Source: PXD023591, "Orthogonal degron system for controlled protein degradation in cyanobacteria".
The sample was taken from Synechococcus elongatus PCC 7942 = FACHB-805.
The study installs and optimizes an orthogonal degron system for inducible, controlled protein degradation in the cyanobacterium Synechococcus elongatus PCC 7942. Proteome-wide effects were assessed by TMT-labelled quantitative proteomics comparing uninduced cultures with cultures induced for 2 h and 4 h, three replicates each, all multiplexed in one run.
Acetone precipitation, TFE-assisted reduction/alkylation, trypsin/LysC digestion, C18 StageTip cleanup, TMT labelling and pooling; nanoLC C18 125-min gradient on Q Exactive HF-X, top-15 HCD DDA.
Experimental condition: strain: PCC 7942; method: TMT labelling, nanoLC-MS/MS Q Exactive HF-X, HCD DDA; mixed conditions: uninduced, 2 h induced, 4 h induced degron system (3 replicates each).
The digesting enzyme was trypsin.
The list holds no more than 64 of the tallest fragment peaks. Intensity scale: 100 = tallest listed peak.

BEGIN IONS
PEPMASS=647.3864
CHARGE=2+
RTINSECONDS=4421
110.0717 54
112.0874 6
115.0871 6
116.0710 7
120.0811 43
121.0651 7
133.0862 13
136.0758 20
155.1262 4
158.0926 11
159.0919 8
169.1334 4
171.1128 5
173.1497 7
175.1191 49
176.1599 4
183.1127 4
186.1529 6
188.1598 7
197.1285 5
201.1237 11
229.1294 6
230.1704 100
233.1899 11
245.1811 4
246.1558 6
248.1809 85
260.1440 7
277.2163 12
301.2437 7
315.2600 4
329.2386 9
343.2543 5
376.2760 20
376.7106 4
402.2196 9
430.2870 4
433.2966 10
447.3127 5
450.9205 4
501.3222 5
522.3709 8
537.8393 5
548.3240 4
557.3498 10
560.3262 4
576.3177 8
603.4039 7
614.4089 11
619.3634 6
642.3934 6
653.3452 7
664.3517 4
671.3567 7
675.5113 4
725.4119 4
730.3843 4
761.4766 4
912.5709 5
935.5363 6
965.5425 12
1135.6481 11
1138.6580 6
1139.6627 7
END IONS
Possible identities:
1. (+229.16)-VTALFSSLAR (firm)
Modifications: a TMT 6/10/11-plex tag on the N-terminus; Elemental formula: C56[13C]4H101N14[15N]O16; Monoisotopic mass: 1292.7655 Da; Mass error: -5.6 ppm; Intensity explained: 37%; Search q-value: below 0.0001; Precursor neutral mass: 1292.758 Da; Residues the ladder does not order: none
Fragment annotation:
| m/z | ion |
|---|---|
| 175.12 | y1 |
| 246.16 | y2 |
| 965.54 | y9 |
| 329.24 | b1 |
| 430.29 | b2 |
| 501.32 | b3 |
| 614.41 | b4 |
| 761.48 | b5 |
| 935.54 | b7 |
| 158.09 | y1-NH3 |
| 229.13 | y2-NH3 |
| 301.24 | a1 |
| 112.09 | imm(R-NH3) |
| 120.08 | imm(F) |
| 230.17 | intact tag |